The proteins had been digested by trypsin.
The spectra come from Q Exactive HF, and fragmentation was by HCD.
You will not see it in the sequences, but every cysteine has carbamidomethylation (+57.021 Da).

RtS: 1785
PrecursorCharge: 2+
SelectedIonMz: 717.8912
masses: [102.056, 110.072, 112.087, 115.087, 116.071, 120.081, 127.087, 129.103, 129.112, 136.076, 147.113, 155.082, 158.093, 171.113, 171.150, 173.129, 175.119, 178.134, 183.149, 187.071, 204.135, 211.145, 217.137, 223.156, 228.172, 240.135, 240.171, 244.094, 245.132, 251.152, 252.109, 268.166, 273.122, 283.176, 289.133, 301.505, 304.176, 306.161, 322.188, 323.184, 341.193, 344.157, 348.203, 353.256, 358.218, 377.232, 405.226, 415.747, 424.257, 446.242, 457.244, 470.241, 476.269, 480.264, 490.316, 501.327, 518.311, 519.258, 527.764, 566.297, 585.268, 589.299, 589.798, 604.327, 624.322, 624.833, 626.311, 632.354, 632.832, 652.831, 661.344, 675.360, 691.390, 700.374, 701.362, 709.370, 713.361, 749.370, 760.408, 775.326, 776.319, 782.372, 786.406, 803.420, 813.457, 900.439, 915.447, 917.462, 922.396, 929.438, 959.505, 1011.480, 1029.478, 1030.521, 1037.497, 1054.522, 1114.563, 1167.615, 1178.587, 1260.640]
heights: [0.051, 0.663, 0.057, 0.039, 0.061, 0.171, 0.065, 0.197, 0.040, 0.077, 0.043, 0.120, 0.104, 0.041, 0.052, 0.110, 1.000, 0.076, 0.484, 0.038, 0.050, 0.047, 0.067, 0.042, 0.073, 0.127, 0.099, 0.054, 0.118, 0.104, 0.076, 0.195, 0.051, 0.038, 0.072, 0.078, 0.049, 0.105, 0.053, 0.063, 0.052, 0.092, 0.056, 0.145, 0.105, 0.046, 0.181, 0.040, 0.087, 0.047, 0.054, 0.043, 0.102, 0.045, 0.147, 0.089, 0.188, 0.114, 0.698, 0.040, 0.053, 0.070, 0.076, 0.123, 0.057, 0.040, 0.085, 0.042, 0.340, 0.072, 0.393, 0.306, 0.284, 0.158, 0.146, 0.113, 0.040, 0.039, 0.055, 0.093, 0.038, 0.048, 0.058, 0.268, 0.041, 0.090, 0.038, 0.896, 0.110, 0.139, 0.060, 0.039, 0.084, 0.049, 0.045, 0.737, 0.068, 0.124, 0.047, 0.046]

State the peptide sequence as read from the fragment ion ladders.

The precursor at m/z 717.8912 with charge 2+ has a neutral mass of 1433.768 Da.

Starting from water plus a proton (19.018), the y series reads from the C-terminus:
y1 175.119: +156.101 = R
y2 306.161: +131.042 = M
y3 405.226: +99.065 = V
y4 476.269: +71.043 = A
y5 604.327: +128.058 = Q
y6 675.360: +71.033 = A
y7 803.420: +128.060 = Q
y8 917.462: +114.042 = N
y9 1054.522: +137.060 = H
y10 1167.615: +113.093 = L/I
The last y ion falls 267.16 short of MH+, which corresponds to a gap (residues unknown)

b ions: N-terminus first, starting mass one proton (1.007):
b2 171.113: +170.106 = a gap, perhaps A + V, or G + L/I
b3 268.166: +97.053 = P
b5 518.311: +250.145 = a gap, perhaps H + L/I
b6 632.354: +114.043 = N
b7 760.408: +128.054 = Q
b9 959.505: +199.097 = a gap, perhaps A + Q
b ion 1260.640: +301.135 = a gap (residues unknown)
What remains between the final b ion and the whole peptide (MH+, less water)? 156.12 = R

Partial sequence: [gap 170.106]PLHNQAQAVMR. L stands for leucine or isoleucine, which have the same mass.

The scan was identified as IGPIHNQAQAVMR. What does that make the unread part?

Gap 170.106 -> IG (170.106)
The peptide's calculated mass is 1433.756 Da.

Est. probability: 0.90
What each peak is: y1 (175.119) | y8 (917.462) | y9 (1054.522) | y9++ (527.764) | imm H (110.072) | internal PI-CO (183.149) | y12++ (661.344) | y11++ (632.832) | y6 (675.360) | y7 (803.420) | b3 (268.166) | b5 (518.311) | y3 (405.226) | a5 (490.316) | y10 (1167.615) | y5 (604.327) | internal GP (155.082) | y9-NH3++ (519.258) | precursor-NH3++ (709.370) | y2 (306.161) | y1-NH3 (158.093) | internal IH (251.152) | y4 (476.269) | a3 (240.171) | y8-NH3 (900.439) | internal HN (252.109) | y2-NH3 (289.133) | y12-NH3++ (652.831) | internal GP-CO (127.087) | b9 (959.505) | y11-NH3++ (624.322) | imm R-NH3 (112.087) | internal PIH (348.203) | b7 (760.408) | internal PI (211.145) | b12 (1260.640) | y9-NH3 (1037.497) | b9++ (480.264) | b6 (632.354) | internal IH-CO (223.156) | b2 (171.113) | imm R (129.112)